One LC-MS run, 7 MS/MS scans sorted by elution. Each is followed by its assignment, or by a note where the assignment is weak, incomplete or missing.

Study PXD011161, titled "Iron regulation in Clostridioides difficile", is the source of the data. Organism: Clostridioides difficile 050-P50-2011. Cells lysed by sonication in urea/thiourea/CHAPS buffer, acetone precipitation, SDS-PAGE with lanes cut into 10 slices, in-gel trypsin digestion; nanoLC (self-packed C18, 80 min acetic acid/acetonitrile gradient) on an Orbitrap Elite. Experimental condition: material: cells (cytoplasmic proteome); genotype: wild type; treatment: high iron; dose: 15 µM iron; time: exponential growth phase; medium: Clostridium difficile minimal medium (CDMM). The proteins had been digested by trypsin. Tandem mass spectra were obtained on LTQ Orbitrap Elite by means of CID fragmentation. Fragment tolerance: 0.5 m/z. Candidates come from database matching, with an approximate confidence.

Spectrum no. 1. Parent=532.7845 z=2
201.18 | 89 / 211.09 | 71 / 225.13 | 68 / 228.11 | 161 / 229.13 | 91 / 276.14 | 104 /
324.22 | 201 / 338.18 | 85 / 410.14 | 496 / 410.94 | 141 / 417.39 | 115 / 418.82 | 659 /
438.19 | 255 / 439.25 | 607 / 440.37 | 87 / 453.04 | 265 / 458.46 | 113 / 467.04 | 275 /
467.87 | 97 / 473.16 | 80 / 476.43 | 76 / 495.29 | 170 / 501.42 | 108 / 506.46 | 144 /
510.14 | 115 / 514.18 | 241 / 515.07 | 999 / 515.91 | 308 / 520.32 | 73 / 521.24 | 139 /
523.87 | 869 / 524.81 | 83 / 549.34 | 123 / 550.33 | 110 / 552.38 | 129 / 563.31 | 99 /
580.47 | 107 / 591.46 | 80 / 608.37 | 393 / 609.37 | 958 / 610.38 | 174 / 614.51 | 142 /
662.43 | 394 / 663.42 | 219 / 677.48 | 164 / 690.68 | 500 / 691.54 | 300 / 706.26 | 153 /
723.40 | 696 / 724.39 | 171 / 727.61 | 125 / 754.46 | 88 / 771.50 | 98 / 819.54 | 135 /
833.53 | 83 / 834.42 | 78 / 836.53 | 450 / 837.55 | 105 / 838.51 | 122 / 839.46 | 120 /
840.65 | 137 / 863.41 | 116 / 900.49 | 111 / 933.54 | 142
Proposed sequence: EVLNGIYEK [firm]
Elemental formula: C48H77N11O16
Residues whose order the peaks leave open: E1-V2, E8-K9
Fragment matches:
201.18 | 89 (a_2) / 211.09 | 71 (b_2-H2O) / 225.13 | 68 (unknown) / 228.11 | 161 (unknown) / 229.13 | 91 (unknown) / 276.14 | 104 (y_2) /
324.22 | 201 (b_3-H2O) / 338.18 | 85 (unknown) / 410.14 | 496 (unknown) / 410.94 | 141 (unknown) / 417.39 | 115 (unknown) / 418.82 | 659 (y_7 2+) /
438.19 | 255 (b_4-H2O) / 439.25 | 607 (y_3) / 440.37 | 87 (y_3 13C) / 453.04 | 265 (unknown) / 458.46 | 113 (unknown) / 467.04 | 275 (unknown) /
467.87 | 97 (unknown) / 473.16 | 80 (unknown) / 476.43 | 76 (unknown) / 495.29 | 170 (b_5-H2O) / 501.42 | 108 (unknown) / 506.46 | 144 (unknown) /
510.14 | 115 (unknown) / 514.18 | 241 (unknown) / 515.07 | 999 (unknown) / 515.91 | 308 (unknown) / 520.32 | 73 (unknown) / 521.24 | 139 (unknown) /
523.87 | 869 (parent-H2O 2+) / 524.81 | 83 (unknown) / 549.34 | 123 (unknown) / 550.33 | 110 (unknown) / 552.38 | 129 (y_4) / 563.31 | 99 (unknown) /
580.47 | 107 (unknown) / 591.46 | 80 (unknown) / 608.37 | 393 (b_6-H2O) / 609.37 | 958 (y_5) / 610.38 | 174 (y_5 13C) / 614.51 | 142 (unknown) /
662.43 | 394 (unknown) / 663.42 | 219 (unknown) / 677.48 | 164 (unknown) / 690.68 | 500 (unknown) / 691.54 | 300 (unknown) / 706.26 | 153 (unknown) /
723.40 | 696 (y_6) / 724.39 | 171 (y_6 13C) / 727.61 | 125 (unknown) / 754.46 | 88 (unknown) / 771.50 | 98 (b_7-H2O) / 819.54 | 135 (unknown) /
833.53 | 83 (unknown) / 834.42 | 78 (unknown) / 836.53 | 450 (y_7) / 837.55 | 105 (y_7 13C) / 838.51 | 122 (unknown) / 839.46 | 120 (unknown) /
840.65 | 137 (unknown) / 863.41 | 116 (unknown) / 900.49 | 111 (b_8-H2O) / 933.54 | 142 (unknown)

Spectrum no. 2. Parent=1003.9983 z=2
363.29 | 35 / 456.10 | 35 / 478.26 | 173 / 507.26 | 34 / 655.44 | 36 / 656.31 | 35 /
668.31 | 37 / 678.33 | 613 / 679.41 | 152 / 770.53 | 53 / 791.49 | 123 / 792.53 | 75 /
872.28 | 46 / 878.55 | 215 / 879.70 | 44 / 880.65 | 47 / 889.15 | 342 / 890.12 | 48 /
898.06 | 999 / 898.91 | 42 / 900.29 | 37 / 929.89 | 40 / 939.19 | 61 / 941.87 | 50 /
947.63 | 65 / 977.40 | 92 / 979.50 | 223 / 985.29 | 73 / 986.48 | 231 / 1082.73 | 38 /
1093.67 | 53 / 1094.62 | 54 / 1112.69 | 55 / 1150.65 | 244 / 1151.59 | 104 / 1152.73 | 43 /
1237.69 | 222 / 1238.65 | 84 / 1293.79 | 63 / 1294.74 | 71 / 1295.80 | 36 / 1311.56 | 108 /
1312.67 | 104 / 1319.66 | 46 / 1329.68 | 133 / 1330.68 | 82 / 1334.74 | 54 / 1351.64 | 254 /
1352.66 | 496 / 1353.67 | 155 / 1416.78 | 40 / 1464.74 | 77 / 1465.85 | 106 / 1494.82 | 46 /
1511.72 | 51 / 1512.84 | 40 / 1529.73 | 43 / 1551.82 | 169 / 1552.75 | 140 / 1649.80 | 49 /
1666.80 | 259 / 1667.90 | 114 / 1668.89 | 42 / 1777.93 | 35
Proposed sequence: not identified

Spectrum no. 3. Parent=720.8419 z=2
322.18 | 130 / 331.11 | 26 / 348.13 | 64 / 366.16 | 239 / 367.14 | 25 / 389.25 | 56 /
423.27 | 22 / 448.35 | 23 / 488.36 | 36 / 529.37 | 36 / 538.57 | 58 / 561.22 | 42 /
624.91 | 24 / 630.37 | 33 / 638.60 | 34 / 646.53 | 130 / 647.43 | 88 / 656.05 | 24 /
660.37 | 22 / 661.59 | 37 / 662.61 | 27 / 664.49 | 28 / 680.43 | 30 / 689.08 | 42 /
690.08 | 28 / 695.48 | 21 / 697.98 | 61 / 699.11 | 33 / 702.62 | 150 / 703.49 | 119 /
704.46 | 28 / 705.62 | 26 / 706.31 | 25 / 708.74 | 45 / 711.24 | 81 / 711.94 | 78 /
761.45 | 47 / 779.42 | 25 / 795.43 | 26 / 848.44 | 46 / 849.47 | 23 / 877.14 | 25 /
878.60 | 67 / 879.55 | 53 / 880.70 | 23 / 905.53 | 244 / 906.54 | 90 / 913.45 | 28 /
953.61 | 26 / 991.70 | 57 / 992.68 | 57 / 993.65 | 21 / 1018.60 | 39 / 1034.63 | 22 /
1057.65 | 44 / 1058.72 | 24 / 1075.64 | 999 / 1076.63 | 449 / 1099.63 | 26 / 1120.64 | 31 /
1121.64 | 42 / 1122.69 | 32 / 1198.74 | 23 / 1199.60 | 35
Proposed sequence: none found

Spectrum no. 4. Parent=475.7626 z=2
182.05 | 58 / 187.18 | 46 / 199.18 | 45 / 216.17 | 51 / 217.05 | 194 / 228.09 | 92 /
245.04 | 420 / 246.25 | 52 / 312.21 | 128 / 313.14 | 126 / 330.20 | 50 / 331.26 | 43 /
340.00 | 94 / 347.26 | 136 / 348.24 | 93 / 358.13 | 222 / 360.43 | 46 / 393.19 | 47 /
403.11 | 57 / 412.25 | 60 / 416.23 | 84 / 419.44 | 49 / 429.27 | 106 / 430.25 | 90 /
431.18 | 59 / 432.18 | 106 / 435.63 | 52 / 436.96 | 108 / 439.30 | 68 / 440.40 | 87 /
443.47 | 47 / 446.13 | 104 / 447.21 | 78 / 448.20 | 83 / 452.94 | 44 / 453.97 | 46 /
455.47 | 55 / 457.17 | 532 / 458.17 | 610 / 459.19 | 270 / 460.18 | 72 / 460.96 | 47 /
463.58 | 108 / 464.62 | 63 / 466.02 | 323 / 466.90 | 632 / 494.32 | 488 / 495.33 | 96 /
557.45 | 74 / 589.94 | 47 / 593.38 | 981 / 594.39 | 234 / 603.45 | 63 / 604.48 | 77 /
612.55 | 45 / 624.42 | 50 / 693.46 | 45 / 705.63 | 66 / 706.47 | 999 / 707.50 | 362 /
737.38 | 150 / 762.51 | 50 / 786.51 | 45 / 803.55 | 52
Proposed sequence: no reliable match

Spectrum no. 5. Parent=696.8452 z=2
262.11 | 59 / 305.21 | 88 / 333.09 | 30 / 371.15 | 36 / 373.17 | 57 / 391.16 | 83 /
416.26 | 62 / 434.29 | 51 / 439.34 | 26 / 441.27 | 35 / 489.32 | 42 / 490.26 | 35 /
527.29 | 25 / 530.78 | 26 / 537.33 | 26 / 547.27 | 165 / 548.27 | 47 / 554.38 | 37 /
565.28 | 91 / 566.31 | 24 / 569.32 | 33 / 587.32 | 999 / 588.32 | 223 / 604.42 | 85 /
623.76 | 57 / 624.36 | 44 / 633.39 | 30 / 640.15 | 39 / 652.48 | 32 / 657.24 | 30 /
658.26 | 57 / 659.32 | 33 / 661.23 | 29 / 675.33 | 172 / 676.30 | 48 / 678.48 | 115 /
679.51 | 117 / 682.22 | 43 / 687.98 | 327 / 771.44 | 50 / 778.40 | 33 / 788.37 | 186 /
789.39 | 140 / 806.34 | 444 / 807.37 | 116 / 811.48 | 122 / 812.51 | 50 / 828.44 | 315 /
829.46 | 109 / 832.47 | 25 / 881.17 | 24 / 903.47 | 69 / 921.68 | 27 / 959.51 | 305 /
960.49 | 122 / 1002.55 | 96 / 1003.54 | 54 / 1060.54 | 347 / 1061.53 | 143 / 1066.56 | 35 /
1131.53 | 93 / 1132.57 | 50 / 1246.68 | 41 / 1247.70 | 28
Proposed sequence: AGGFTMQLPVEDK [firm]
Elemental formula: C61H97N15O20S
Residues whose order the peaks leave open: A1-G3, Q7-L8, D12-K13
Fragment matches:
262.11 | 59 (y_2) / 305.21 | 88 (a_4) / 333.09 | 30 (b_4) / 371.15 | 36 (unknown) / 373.17 | 57 (y_3-H2O) / 391.16 | 83 (y_3) /
416.26 | 62 (b_5-H2O) / 434.29 | 51 (b_5) / 439.34 | 26 (unknown) / 441.27 | 35 (unknown) / 489.32 | 42 (unknown) / 490.26 | 35 (y_4) /
527.29 | 25 (unknown) / 530.78 | 26 (y_9 2+) / 537.33 | 26 (a_6) / 547.27 | 165 (b_6-H2O) / 548.27 | 47 (b_6-H2O 13C) / 554.38 | 37 (unknown) /
565.28 | 91 (b_6) / 566.31 | 24 (b_6 13C) / 569.32 | 33 (y_5-H2O) / 587.32 | 999 (y_5) / 588.32 | 223 (y_5 13C) / 604.42 | 85 (y_10 2+) /
623.76 | 57 (unknown) / 624.36 | 44 (unknown) / 633.39 | 30 (unknown) / 640.15 | 39 (unknown) / 652.48 | 32 (unknown) / 657.24 | 30 (unknown) /
658.26 | 57 (unknown) / 659.32 | 33 (unknown) / 661.23 | 29 (unknown) / 675.33 | 172 (b_7-H2O) / 676.30 | 48 (unknown) / 678.48 | 115 (unknown) /
679.51 | 117 (unknown) / 682.22 | 43 (unknown) / 687.98 | 327 (parent-H2O 2+) / 771.44 | 50 (unknown) / 778.40 | 33 (a_8) / 788.37 | 186 (b_8-H2O) /
789.39 | 140 (unknown) / 806.34 | 444 (b_8) / 807.37 | 116 (b_8 13C) / 811.48 | 122 (y_7-NH3) / 812.51 | 50 (y_7-NH3 13C) / 828.44 | 315 (y_7) /
829.46 | 109 (y_7 13C) / 832.47 | 25 (unknown) / 881.17 | 24 (unknown) / 903.47 | 69 (b_9) / 921.68 | 27 (unknown) / 959.51 | 305 (y_8) /
960.49 | 122 (y_8 13C) / 1002.55 | 96 (b_10) / 1003.54 | 54 (b_10 13C) / 1060.54 | 347 (y_9) / 1061.53 | 143 (y_9 13C) / 1066.56 | 35 (unknown) /
1131.53 | 93 (b_11) / 1132.57 | 50 (b_11 13C) / 1246.68 | 41 (unknown) / 1247.70 | 28 (unknown)

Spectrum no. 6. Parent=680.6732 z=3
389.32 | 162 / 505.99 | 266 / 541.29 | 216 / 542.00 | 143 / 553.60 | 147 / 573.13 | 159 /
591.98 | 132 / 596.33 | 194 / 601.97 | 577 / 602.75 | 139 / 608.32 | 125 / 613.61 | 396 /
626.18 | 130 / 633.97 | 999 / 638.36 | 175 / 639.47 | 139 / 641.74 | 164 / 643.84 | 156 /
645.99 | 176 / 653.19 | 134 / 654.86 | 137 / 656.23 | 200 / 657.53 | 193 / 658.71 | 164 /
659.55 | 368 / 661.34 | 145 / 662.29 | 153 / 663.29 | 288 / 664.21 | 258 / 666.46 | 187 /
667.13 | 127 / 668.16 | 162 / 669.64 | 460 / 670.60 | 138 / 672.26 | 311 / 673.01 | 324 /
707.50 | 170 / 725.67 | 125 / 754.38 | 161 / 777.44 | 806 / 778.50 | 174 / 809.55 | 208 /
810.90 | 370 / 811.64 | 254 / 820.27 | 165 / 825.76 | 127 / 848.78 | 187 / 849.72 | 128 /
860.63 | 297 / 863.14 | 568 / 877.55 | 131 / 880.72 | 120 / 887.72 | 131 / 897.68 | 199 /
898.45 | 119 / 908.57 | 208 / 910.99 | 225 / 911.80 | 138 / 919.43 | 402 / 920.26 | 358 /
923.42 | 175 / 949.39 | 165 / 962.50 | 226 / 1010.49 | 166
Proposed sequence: no confident match

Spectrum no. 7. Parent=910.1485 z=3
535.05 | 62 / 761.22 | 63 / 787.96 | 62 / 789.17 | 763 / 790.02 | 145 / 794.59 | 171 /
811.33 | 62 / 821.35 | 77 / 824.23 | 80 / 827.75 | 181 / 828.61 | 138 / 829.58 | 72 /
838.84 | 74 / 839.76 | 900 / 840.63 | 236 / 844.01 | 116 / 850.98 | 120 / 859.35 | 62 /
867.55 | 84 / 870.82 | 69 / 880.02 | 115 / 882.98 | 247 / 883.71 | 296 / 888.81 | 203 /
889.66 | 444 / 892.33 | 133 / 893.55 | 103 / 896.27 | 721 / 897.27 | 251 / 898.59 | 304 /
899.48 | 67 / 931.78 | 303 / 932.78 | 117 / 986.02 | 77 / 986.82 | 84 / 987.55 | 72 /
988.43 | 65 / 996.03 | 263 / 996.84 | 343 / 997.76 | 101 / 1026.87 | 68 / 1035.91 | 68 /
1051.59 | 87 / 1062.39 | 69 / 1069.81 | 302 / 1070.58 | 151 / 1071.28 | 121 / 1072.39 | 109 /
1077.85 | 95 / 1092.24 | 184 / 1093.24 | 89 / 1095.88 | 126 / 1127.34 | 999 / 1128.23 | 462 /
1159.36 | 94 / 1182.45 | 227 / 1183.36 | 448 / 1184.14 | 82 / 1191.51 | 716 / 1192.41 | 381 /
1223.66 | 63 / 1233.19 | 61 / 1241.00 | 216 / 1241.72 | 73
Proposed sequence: M[Oxidation]TVQDM[Oxidation]EAITPQALVNIRPVSAAIK [good]
Elemental formula: C117H202N32O38S2
Source protein: DNA-directed RNA polymerase subunit beta (rpoB, Q18CF1)
Residues whose order the peaks leave open: M1-T2, P11-V15, N16-P19, V20-K25
Fragment matches:
535.05 | 62 (y_10 2+) / 761.22 | 63 (unknown) / 787.96 | 62 (unknown) / 789.17 | 763 (y_15 2+) / 790.02 | 145 (unknown) / 794.59 | 171 (y_22 3+) /
811.33 | 62 (unknown) / 821.35 | 77 (unknown) / 824.23 | 80 (unknown) / 827.75 | 181 (y_23 3+) / 828.61 | 138 (unknown) / 829.58 | 72 (unknown) /
838.84 | 74 (unknown) / 839.76 | 900 (y_16 2+) / 840.63 | 236 (unknown) / 844.01 | 116 (unknown) / 850.98 | 120 (unknown) / 859.35 | 62 (unknown) /
867.55 | 84 (unknown) / 870.82 | 69 (unknown) / 880.02 | 115 (unknown) / 882.98 | 247 (unknown) / 883.71 | 296 (unknown) / 888.81 | 203 (unknown) /
889.66 | 444 (unknown) / 892.33 | 133 (unknown) / 893.55 | 103 (unknown) / 896.27 | 721 (y_17 2+) / 897.27 | 251 (unknown) / 898.59 | 304 (unknown) /
899.48 | 67 (unknown) / 931.78 | 303 (y_18 2+) / 932.78 | 117 (unknown) / 986.02 | 77 (unknown) / 986.82 | 84 (unknown) / 987.55 | 72 (unknown) /
988.43 | 65 (unknown) / 996.03 | 263 (y_19 2+) / 996.84 | 343 (unknown) / 997.76 | 101 (unknown) / 1026.87 | 68 (unknown) / 1035.91 | 68 (unknown) /
1051.59 | 87 (b_9 or y_10-NH3) / 1062.39 | 69 (unknown) / 1069.81 | 302 (y_20 2+) / 1070.58 | 151 (unknown) / 1071.28 | 121 (b_19 2+) / 1072.39 | 109 (unknown) /
1077.85 | 95 (unknown) / 1092.24 | 184 (unknown) / 1093.24 | 89 (unknown) / 1095.88 | 126 (unknown) / 1127.34 | 999 (y_21 2+) / 1128.23 | 462 (unknown) /
1159.36 | 94 (unknown) / 1182.45 | 227 (unknown) / 1183.36 | 448 (unknown) / 1184.14 | 82 (unknown) / 1191.51 | 716 (y_22 2+) / 1192.41 | 381 (unknown) /
1223.66 | 63 (unknown) / 1233.19 | 61 (unknown) / 1241.00 | 216 (y_23 2+) / 1241.72 | 73 (unknown)